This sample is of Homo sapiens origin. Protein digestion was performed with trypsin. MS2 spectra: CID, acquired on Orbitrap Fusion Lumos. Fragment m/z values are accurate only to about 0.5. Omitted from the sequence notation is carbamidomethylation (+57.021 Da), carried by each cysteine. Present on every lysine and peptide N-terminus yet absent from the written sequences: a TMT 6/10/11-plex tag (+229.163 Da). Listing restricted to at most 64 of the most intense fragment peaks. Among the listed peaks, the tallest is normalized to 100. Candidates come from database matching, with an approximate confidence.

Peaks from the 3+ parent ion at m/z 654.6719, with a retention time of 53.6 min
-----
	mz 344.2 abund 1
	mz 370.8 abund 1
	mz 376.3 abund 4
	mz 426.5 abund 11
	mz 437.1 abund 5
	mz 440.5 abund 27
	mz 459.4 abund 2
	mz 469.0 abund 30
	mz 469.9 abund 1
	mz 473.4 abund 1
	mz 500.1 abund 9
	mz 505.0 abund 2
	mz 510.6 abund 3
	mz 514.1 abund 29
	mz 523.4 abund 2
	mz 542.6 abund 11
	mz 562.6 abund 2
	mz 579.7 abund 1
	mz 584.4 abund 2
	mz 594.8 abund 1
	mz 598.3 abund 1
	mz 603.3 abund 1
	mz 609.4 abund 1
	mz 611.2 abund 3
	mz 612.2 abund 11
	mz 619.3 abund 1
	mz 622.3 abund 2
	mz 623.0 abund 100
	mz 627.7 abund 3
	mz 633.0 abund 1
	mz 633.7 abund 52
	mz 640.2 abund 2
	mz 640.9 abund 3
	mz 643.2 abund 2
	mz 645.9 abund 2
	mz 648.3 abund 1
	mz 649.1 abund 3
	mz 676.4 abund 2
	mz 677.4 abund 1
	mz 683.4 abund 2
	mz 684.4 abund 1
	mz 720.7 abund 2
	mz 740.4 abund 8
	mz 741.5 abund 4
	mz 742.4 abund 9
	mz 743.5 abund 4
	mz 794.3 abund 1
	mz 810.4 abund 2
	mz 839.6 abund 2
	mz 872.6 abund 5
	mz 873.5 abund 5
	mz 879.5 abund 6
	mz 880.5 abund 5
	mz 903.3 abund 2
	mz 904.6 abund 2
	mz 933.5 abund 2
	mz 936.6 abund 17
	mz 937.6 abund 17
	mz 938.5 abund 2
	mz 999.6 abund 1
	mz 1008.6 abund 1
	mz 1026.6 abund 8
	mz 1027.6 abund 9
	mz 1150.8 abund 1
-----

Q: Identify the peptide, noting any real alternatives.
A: NPVSDHFPVGCM[+15.9949]K
Assignment confidence: 0.99

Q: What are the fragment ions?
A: 376.3 [y1] | 440.5 [b6++] | 469.0 [y6++] | 514.1 [b7++] | 542.6 [y7++] | 562.6 [b8++] | 612.2 [b9++] | 740.4 [y4] | 741.5 [y4 isotope] | 742.4 [b5] | 743.5 [b5 isotope] | 839.6 [y5] | 879.5 [b6] | 936.6 [y6] | 1026.6 [b7]

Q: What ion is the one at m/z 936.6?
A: m/z 936.6, ion y6, the last 6 residues (PVGCMK), charge 1+.

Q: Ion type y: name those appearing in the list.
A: y1, y4, y5, y6 and y7.

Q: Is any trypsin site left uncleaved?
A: There are none.